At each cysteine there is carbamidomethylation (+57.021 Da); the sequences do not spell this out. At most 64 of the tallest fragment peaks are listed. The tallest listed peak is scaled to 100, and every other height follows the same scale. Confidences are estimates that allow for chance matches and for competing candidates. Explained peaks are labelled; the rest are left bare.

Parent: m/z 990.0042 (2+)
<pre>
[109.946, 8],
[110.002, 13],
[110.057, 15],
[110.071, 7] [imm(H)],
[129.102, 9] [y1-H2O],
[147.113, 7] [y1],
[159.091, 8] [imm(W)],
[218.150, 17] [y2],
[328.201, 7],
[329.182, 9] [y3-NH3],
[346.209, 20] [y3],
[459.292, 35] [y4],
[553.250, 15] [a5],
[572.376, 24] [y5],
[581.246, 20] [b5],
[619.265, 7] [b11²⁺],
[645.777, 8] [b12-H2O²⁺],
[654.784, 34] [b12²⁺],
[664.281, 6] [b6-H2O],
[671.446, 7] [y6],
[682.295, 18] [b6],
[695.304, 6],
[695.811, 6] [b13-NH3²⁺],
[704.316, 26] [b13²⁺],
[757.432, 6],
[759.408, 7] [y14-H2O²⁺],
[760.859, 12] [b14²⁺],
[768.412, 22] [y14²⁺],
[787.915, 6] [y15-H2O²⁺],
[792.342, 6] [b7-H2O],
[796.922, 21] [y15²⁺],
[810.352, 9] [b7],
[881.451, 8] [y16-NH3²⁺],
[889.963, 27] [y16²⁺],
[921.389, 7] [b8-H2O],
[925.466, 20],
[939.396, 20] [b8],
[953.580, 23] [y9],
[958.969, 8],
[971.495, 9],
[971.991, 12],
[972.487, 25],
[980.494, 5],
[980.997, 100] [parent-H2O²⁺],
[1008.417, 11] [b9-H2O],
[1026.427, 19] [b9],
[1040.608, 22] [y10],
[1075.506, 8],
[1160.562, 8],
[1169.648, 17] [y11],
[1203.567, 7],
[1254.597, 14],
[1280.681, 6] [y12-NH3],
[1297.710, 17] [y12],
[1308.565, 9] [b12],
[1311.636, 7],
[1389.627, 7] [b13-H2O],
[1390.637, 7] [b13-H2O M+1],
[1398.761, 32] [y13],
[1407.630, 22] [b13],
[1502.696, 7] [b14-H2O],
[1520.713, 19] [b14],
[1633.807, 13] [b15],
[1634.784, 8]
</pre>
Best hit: EAWGHTQESPNAVILQAK (99%)
PTMs: none; Monoisotopic mass: 1977.9908 Da; Precursor mass error: +1.5 ppm; Matched intensity: 80%; Measured neutral mass: 1977.994 Da; Order taken from the database: E1-A2, P10-N11

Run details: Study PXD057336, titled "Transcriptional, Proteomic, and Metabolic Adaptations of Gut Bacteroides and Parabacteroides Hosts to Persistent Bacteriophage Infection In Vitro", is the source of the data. Protease: trypsin. MS/MS on Orbitrap Exploris 480, fragmentation by HCD.